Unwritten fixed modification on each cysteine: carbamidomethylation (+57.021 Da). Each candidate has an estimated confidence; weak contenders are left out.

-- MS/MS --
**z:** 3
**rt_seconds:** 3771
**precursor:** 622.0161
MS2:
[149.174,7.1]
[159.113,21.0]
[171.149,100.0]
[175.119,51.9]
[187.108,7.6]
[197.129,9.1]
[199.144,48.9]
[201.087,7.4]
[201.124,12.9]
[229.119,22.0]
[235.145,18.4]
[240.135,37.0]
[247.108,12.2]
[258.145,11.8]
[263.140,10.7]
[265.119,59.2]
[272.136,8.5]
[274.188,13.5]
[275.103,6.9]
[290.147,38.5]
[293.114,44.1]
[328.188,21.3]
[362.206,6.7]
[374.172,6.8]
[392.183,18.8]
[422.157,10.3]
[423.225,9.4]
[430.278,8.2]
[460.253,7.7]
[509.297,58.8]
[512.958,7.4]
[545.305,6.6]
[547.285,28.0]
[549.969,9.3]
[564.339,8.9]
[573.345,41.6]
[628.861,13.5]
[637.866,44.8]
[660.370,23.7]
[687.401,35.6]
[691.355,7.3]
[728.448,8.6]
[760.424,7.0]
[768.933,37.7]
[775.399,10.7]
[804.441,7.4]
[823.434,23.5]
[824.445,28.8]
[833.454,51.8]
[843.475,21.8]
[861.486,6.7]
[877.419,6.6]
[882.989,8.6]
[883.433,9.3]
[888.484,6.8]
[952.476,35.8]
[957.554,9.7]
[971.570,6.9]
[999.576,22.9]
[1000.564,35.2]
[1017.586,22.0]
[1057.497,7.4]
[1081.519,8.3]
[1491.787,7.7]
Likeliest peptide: VVEYVEKPVIVYRDR [99%]
Molecular formula: C86H138N22O24 | Calculated mass: 1863.0254 Da | Error: +0.6 ppm | Matched intensity: 66% | Bonds covered: 9 of 14 | Protein match: Major outer membrane protein (HMPREF0397_1003, D5RCR8) | Protein positions: 34-48 | Taxon: Fusobacterium nucleatum | Residues the ladder does not order: P8-R13
Ions assigned: y1 +R (175.119), y2 +D (290.147), y8 (1017.586), y8^2+ (509.297), y9^2+ +K (573.345), y10^2+ +E (637.866), y11^2+ +V (687.401), y12^2+ +Y (768.933), y12^3+ (512.958), y13^2+ +E (833.454), y14^2+ +V (882.989), b2 +VV (199.144), b3 +E (328.188), y2-H2O (272.136), y5-NH3 (691.355), y6-NH3 (804.441), y8-H2O (999.576), y8-NH3 (1000.564), y9-H2O^2+ (564.339), y10-H2O^2+ (628.861), y12-NH3^2+ (760.424), y13-H2O^2+ (824.445), a2 (171.149), int PV (197.129), int VE-CO (201.124), int VE (229.119), int YV-CO (235.145), int EK-H2O (240.135), int EK (258.145), int YV (263.140), int VEY-H2O (374.172), int VEY (392.183), int PVIVYR (728.448)
Further peaks fit a co-eluting peptide: YEEYLSGEVR/2 at m/z 622.79, with y2 (274.188), b2 (293.114), b3 (422.157), y4 (460.253), y5 (547.285), y6 (660.370), y7 (823.434), y8 (952.476), y9 (1081.519)

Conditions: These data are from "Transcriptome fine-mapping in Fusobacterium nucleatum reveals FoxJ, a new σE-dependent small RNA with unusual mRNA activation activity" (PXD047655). The specimen is from Fusobacterium nucleatum subsp. nucleatum ATCC 23726. Sample details: strain: ATCC 23726; material: cells; genome: NZ_CP028109.1. The digesting enzyme was trypsin. Acquired on Orbitrap Fusion with HCD.